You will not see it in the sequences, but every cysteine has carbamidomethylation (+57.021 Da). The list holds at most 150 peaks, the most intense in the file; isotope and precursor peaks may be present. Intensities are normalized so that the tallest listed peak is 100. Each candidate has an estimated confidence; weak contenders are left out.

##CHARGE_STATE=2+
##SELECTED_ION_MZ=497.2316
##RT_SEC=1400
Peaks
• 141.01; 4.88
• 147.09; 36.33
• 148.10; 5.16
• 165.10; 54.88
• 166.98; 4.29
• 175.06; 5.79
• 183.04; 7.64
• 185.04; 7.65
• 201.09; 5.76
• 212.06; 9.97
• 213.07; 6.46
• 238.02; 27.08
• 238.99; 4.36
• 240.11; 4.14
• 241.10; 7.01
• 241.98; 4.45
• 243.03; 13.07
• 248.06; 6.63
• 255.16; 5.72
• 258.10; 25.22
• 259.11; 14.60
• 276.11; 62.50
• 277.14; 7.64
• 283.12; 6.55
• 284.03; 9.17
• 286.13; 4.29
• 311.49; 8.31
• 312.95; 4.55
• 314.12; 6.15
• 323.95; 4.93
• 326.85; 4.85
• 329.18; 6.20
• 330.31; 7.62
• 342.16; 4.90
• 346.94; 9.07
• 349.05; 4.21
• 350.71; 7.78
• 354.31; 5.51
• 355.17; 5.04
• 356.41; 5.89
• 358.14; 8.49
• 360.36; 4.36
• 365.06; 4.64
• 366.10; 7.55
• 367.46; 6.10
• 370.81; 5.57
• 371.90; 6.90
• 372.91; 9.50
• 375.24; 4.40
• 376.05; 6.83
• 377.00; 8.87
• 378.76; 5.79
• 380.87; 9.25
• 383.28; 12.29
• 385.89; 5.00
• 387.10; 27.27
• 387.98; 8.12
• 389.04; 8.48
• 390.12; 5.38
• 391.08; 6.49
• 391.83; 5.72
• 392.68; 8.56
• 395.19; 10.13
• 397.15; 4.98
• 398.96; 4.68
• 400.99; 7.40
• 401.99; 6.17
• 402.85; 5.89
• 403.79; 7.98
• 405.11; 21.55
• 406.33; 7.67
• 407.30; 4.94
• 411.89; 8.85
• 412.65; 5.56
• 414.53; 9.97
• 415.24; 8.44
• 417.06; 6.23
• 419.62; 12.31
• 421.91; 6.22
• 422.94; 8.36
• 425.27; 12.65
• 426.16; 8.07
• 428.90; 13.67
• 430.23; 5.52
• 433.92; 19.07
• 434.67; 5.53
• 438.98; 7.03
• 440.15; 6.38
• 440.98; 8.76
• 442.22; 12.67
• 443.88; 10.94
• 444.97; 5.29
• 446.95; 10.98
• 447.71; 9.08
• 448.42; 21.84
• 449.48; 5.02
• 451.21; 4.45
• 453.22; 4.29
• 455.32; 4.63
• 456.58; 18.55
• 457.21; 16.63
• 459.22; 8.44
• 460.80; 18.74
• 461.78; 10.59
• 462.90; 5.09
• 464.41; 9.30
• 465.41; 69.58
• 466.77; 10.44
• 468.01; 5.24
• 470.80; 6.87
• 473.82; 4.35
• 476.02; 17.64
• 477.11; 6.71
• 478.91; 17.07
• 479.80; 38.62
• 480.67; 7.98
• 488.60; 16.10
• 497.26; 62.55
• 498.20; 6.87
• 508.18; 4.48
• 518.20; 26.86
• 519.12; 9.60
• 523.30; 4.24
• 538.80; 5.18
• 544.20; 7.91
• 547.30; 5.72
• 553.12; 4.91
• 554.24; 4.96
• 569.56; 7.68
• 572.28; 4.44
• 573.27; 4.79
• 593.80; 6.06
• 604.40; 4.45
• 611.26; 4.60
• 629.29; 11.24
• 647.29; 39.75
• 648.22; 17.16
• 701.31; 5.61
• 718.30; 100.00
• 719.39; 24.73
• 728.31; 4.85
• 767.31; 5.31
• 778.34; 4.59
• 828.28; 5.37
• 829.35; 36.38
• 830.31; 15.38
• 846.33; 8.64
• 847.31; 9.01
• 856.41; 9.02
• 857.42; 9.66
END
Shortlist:
1. M[Oxidation]QAELEEK (prob. 95%)
Mods: oxidation on M1
Chemical formula: C40H68N10O17S
Calculated monoisotopic mass: 992.4485 Da
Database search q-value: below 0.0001
Observed mass: 992.449 Da
Order not fixed by the main ion series: none
Peak identities: 147.09 (y1+), 405.11 (y3+), 518.20 (y4+), 647.29 (y5+), 718.30 (y6+), 846.33 (y7+), 847.31 (b7+), 387.10 (y3-H2O+), 629.29 (y5-H2O+), 329.18 (b3-H2O+), 248.06 (a2+), 258.10 (b2-H2O+ or y2-H2O+), 276.11 (y2+ or b2+), 829.35 (b7-H2O+ or y7-NH3+), 387.98 (y3-H2O+ iso1), 519.12 (y4+ iso1), 648.22 (y5+ iso1), 719.39 (y6+ iso1)

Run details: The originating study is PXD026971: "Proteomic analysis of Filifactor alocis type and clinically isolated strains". The sample derives from Filifactor alocis. Protein digestion was performed with trypsin. Instrument = Orbitrap Fusion; fragmentation = HCD. Fragment tolerance: 0.5 m/z.